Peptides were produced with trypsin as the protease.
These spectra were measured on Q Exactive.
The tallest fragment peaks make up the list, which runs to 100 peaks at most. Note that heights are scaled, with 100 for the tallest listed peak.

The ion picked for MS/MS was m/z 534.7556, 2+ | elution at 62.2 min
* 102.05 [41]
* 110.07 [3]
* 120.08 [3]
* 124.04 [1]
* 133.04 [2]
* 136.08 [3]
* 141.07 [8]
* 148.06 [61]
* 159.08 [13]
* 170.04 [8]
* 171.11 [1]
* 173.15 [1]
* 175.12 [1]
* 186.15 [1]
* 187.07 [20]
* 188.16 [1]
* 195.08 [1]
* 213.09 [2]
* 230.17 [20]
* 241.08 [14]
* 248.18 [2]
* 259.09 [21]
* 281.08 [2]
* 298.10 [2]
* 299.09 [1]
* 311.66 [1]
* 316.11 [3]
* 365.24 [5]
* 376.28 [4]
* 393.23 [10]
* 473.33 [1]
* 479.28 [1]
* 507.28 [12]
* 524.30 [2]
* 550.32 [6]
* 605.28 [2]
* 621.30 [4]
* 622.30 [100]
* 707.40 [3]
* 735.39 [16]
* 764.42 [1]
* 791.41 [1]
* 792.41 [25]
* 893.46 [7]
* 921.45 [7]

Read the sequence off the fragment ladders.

Precursor (2+) at m/z 534.7556: neutral mass 1067.497 Da.

b series, read from the N-terminus, beginning at a proton (1.007):
b1 393.23: +392.22 = Y with the terminal +229.16
b2 507.28: +114.05 = N
b3 622.30: +115.02 = D
b4 735.39: +113.09 = L/I
b5 792.41: +57.02 = G
b6 921.45: +129.04 = E
MH+ less water exceeds the last b ion by 129.04, corresponding to E

The match is [TMT6plex]-YNDLGEE (calculated mass 1067.497 Da). The ladders do not distinguish L from I.

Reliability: 99%
Fragment matches: y1 = 148.06; b1 = 393.23; b2 = 507.28; b3 = 622.30; b4 = 735.39; b5 = 792.41; b6 = 921.45; y2-H2O = 259.09; y3-H2O = 316.11; b3-NH3 = 605.28; a1 = 365.24; a2 = 479.28; a4 = 707.40; a5 = 764.42; a6 = 893.46; internal-GE-CO = 159.08; internal-LG = 171.11; internal-GE = 187.07; immonium E = 102.05; immonium Y = 136.08; intact tag = 230.17